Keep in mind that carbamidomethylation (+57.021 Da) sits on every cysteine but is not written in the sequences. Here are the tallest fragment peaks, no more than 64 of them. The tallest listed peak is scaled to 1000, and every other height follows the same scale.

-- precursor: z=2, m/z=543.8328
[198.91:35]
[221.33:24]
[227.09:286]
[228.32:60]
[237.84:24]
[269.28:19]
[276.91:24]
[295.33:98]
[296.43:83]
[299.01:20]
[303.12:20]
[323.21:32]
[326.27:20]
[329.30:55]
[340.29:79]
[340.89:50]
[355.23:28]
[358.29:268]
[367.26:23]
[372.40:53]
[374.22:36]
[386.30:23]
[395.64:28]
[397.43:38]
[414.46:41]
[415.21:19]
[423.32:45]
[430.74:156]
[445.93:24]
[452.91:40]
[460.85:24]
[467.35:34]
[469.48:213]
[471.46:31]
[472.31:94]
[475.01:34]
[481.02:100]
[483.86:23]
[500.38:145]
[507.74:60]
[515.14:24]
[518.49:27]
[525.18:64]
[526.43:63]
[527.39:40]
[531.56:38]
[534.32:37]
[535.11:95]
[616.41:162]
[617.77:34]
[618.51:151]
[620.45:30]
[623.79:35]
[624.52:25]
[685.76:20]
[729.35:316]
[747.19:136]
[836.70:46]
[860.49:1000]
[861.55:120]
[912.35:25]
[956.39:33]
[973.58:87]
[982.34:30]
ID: IILEFLPNK
How sure: confident
Modifications: none; Monoisotopic mass: 1085.6485 Da; Precursor mass error: +2.4 ppm; Bond coverage: 6 of 8; Measured neutral mass: 1085.651 Da; Cleavage: one end was not made by the enzyme; Order not fixed by the main ion series: P7-K9
Peak annotations:
b2: 227.09
y3: 358.29
y7^2: 430.74
b4: 469.48
y4: 471.46
precursor-H2O^2: 535.11
b5: 616.41
y5: 618.51
b6: 729.35
y6: 747.19
y7: 860.49
y7+i: 861.55
y8: 973.58

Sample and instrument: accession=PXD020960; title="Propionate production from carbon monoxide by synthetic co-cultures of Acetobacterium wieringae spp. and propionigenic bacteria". Species in the dataset: Acetobacterium wieringae and Anaerotignum neopropionicum DSM 3847. Recorded for this sample: strain: Acetobacterium wieringae strain JM + Anaerotignum neopropionicum DSM 3847; material: cell pellet; treatment: carbon monoxide with 20 mM acetate; medium: basal medium with 1 mM formate, 0.1 g/L yeast extract, 20 mM acetate, CO/N2/CO2 (50:30:20) headspace; time: day 15; extract: SDS lysate, in-gel trypsin digest; fraction: gel slice 4. The peptides result from digestion with trypsin. Data were collected with CID fragmentation on LTQ Orbitrap. Fragment tolerance: 0.5 m/z.